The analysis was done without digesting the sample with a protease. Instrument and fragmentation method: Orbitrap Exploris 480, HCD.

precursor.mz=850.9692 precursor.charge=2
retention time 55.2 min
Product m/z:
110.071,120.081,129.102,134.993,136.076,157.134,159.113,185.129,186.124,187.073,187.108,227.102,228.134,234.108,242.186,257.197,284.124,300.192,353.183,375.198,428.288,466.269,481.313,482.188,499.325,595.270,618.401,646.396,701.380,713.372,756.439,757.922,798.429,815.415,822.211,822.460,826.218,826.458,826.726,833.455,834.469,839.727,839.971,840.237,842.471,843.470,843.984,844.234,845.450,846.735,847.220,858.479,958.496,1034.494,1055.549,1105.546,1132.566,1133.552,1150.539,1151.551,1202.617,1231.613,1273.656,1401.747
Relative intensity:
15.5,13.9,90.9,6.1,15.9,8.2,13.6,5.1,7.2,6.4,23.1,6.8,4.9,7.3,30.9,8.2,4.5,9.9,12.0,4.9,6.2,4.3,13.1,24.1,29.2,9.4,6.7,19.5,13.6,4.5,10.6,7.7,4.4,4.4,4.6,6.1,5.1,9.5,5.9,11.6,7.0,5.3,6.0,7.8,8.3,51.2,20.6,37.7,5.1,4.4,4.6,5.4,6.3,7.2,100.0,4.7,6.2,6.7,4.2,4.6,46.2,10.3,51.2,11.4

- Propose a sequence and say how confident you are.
  SVLKAFPDSPGLNRTV 0.99

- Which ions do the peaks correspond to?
  120.08 = F immonium, 159.11 = a2, 187.11 = b2, 228.13 = internal LN, 242.19 = internal LK, 300.19 = b3, 428.29 = b4, 481.31 = b5-H2O, 499.33 = b5, 618.40 = a6, 646.40 = b6, 701.38 = y13^2+, 756.44 = y7, 757.92 = y14^2+, 843.47 = y8, 858.48 = b8, 958.50 = y9, 1055.55 = y10, 1202.62 = y11, 1273.66 = y12, 1401.75 = y13

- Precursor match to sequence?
  Theoretical m/z 850.9701; mass error -1.1 ppm.

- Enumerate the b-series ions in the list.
  b2, b3, b4, b5, b6 and b8.